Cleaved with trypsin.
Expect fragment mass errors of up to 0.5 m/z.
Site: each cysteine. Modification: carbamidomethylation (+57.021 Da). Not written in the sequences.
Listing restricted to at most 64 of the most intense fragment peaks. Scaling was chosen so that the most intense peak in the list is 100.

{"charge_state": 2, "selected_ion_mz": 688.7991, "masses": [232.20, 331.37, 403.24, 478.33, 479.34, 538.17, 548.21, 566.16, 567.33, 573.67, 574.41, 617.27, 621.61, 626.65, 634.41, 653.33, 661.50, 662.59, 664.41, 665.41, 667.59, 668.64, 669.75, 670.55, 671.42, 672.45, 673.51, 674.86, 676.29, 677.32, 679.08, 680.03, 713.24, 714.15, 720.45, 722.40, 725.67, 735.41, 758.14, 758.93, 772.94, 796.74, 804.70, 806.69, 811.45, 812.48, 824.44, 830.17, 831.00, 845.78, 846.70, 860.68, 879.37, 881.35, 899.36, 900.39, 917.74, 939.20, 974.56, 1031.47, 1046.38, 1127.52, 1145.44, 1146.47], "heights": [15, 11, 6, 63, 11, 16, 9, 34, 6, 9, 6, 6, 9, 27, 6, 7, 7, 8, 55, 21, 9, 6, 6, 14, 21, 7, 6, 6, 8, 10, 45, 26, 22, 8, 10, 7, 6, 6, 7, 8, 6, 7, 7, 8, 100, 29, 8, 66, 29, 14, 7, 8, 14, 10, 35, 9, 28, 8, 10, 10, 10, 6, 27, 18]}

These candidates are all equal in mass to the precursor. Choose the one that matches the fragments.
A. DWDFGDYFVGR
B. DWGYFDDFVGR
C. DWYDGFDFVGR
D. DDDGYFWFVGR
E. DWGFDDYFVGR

Option D: DDDGYFWFVGR. How many b and y ions does each candidate match? 8 for A, 8 for B, 7 for C, 14 for D and 8 for E.

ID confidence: 99%
Fragment ions: y2+ 232.20, y3+ 331.37, b4+ 403.24, y4+ 478.33, y4+ isotope 479.34, a5+ 538.17, b5-H2O+ 548.21, b5+ 566.16, b5+ isotope 567.33, y5+ 664.41, y5+ isotope 665.41, b6+ 713.24, b6+ isotope 714.15, y6+ 811.45, y6+ isotope 812.48, b7-H2O+ 881.35, b7+ 899.36, b7+ isotope 900.39, y7+ 974.56, y8+ 1031.47, b8+ 1046.38, b9-H2O+ 1127.52, b9+ 1145.44